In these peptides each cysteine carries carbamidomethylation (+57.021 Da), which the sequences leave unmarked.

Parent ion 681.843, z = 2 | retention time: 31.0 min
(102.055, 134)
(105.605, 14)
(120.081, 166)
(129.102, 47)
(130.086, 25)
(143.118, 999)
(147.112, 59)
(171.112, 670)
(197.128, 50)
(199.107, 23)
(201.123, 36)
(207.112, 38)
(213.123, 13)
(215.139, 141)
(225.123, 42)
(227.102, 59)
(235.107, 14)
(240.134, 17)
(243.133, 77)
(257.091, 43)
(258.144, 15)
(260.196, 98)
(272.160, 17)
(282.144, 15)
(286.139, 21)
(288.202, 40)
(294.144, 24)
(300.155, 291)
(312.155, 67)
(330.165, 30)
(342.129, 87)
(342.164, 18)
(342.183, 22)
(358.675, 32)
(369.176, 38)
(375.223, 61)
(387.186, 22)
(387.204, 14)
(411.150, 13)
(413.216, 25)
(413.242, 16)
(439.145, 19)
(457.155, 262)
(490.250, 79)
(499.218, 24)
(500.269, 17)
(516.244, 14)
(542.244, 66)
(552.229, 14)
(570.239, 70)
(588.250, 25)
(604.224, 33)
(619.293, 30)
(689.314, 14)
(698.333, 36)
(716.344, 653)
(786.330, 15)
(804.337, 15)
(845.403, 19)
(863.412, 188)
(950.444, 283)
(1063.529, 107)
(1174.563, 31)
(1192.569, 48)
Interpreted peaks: y1 +K at 147.112, y2 +L at 260.196, y3 +D at 375.223, y4 +D at 490.250, y5 +E at 619.293, y6 +P at 716.344, y6^2 at 358.675, y7 +F at 863.412, y8 +S at 950.444, y9 +L at 1063.529, y10 +E at 1192.569, b2 +GI at 171.112, b3 +E at 300.155, b4 +L at 413.242, b5 +S at 500.269, y1-H2O at 129.102, y1-NH3 at 130.086, y6-H2O at 698.333, y7-H2O at 845.403, y10-H2O at 1174.563, b3-H2O at 282.144, a2 at 143.118, a3 at 272.160, PE-CO internal at 199.107, LS internal at 201.123, SF-CO internal at 207.112, IE-CO internal at 215.139, IE-H2O internal at 225.123, PE internal at 227.102, SF internal at 235.107, IE internal at 243.133, ELS-H2O internal at 312.155, ELS internal at 330.165, PED internal at 342.129, PEDD internal at 457.155, PEDDL internal at 570.239, E immonium at 102.055, F immonium at 120.081
Candidate peptides: {"GIELSFPEDDLK": "near certain, 99%"}
Modified residues: none; Explained intensity: 89%; Bond coverage: 10 of 11; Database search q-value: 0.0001; From protein: Beta-glucosidase A (bglA, P26208); Residues: 271-282; Order taken from the database: G1-I2

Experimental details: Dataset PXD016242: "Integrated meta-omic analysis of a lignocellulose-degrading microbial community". Digestion of the proteins employed trypsin. Mass spectrometer: Q Exactive. Fragmentation method: HCD.